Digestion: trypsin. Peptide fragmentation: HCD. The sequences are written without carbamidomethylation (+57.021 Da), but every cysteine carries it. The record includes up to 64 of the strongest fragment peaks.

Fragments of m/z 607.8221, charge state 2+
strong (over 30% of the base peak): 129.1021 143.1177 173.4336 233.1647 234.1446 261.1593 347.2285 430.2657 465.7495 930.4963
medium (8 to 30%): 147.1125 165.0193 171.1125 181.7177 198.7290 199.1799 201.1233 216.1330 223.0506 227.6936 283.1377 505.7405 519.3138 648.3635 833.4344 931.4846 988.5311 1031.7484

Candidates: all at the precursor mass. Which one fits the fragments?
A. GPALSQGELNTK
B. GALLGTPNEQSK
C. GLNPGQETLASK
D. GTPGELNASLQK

GLNPGQETLASK, choice C. Per candidate, the matched b and y ions number 1 for A, 2 for B, 8 for C and 1 for D.

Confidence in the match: secure, 98%
Annotated peaks: 147.1125 (y1+); 234.1446 (y2+); 519.3138 (y5+); 648.3635 (y6+); 833.4344 (y8+); 930.4963 (y9+); 465.7495 (y9++); 171.1125 (b2+); 129.1021 (y1-H2O+); 216.1330 (y2-H2O+); 143.1177 (a2+); 283.1377 (int(PGQ))